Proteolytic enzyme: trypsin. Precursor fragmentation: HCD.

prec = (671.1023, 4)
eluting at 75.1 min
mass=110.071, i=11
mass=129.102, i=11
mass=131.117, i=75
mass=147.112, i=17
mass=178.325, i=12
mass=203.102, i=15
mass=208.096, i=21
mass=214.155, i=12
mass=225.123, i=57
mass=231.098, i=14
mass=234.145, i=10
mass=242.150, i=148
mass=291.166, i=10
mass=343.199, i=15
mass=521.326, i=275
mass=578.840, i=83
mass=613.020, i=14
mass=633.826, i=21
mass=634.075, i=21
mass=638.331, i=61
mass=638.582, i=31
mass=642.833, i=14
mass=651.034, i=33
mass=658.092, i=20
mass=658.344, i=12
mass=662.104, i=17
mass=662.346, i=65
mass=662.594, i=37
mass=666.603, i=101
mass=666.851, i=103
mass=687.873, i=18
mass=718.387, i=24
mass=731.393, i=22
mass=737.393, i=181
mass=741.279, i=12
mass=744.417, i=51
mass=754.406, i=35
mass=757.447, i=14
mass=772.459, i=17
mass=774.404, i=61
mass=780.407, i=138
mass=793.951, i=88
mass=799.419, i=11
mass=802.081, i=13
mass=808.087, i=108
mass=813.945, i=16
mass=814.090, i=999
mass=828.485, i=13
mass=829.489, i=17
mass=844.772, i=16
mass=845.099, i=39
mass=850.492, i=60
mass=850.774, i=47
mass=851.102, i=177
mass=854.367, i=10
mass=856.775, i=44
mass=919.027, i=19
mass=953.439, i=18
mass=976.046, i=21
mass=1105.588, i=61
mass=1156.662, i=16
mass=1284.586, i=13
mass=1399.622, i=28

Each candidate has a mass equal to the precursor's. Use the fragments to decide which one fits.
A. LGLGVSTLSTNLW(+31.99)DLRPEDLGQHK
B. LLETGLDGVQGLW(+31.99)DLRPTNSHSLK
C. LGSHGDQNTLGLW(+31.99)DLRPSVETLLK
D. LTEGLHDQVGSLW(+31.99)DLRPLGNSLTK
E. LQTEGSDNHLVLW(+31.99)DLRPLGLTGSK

E.

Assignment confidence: probable
Annotation: 110.071 is H immonium; 129.102 is y1-H2O+; 147.112 is y1+; 203.102 is TE-CO internal; 214.155 is a2+; 225.123 is b2-NH3+; 231.098 is TE internal; 234.145 is y2+; 242.150 is b2+; 291.166 is y3+; 343.199 is b3+; 521.326 is y10++; 578.840 is y11++; 613.020 is y16+++; 642.833 is y23++++; 651.034 is y17+++; 666.603 is precursor-H2O++++; 666.851 is precursor-NH3++++; 687.873 is y12++; 718.387 is y19+++; 737.393 is y20+++; 744.417 is y13++; 772.459 is y8+; 780.407 is y21+++; 793.951 is y14++; 814.090 is y22+++; 850.492 is y15++; 856.775 is y23+++; 919.027 is y16++; 976.046 is y17++; 1105.588 is y20++; 1156.662 is y11+